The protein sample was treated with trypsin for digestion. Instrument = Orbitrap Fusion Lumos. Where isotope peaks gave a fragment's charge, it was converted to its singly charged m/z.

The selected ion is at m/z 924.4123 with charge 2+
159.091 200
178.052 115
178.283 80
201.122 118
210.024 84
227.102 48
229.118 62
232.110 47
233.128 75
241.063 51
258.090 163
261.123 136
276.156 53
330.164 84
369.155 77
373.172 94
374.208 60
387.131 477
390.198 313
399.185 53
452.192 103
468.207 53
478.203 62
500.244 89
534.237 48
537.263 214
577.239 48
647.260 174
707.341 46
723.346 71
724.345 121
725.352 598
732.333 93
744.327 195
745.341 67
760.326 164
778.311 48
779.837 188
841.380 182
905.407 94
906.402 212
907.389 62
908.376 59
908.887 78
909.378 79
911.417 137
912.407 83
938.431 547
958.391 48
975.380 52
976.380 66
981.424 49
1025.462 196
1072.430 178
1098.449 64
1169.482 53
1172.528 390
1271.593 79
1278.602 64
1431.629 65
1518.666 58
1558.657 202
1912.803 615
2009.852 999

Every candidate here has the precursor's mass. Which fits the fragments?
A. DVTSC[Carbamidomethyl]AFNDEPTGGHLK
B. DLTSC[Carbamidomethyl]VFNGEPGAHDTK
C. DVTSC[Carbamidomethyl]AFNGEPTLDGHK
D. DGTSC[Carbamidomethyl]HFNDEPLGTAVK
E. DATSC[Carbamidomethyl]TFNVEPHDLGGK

B fits best. How many b and y ions does each candidate match? 0 for A, 10 for B, 0 for C, 0 for D and 0 for E.

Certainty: 99%
Assigned peaks: 725.352 y7; 1172.528 y11; 1025.462 y10; 911.417 y9; 201.122 a2; 500.244 y4; 330.164 b3; 1271.593 y12; 1431.629 y13; 229.118 b2; 478.203 PGAHD internal; 1518.666 y14; 399.185 b4-H2O; 707.341 y7-H2O